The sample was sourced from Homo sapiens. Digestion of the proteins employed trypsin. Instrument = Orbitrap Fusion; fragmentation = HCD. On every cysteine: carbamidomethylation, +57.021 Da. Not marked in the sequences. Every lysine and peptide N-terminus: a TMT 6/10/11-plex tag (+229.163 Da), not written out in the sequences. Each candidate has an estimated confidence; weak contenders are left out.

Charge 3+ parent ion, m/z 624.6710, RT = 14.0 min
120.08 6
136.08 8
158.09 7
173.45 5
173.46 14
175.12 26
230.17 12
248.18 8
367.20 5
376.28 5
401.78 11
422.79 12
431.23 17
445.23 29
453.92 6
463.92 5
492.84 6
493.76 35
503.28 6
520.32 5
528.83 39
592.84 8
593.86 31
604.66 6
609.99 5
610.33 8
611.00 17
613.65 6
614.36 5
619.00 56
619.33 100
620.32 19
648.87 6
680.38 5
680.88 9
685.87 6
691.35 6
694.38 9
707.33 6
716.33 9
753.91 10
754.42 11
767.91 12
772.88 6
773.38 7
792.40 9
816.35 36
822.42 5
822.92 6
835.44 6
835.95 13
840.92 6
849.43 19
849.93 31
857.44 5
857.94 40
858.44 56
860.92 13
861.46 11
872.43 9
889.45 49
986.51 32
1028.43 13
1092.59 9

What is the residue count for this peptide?
11 residues in total.

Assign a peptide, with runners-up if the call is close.
KTRPDGNCFYR
Probability correct: 0.99

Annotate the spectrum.
immonium F 120.08
immonium Y 136.08
y1-NH3 158.09
y1 175.12
whole tag 230.17
b3^2 422.79
b5-NH3^2 520.32
b5^2 528.83
b7^2 614.36
p-NH3^3 619.00
p-NH3^3 M+1 619.33
b8-NH3^2 685.87
b8^2 694.38
b9^2 767.91
y6 816.35
y8 1028.43

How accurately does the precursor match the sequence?
The m/z calculates to 624.6699, so the error is +1.8 ppm.